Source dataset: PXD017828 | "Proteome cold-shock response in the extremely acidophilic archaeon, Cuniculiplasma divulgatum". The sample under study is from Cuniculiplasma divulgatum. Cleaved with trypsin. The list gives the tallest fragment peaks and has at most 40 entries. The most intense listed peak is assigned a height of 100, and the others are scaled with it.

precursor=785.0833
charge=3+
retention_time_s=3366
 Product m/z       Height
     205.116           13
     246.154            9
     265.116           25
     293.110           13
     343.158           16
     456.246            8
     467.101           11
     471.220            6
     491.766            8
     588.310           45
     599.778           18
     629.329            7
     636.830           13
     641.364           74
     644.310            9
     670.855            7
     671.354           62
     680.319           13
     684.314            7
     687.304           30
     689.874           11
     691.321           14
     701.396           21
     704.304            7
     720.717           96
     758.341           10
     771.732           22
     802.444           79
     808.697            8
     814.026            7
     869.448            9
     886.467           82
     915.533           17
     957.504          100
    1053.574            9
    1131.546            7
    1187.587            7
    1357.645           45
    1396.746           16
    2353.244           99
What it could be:
  RVAEGEIGGLALTEPGAGSDAAAIK	60%
Precursor neutral mass: 2352.228 Da
Marked peaks:
b10++	491.77
b14-H2O++	689.87
b9	869.45
y11	957.50
b11	1053.57
y13	1187.59
b14	1396.75
p	2353.24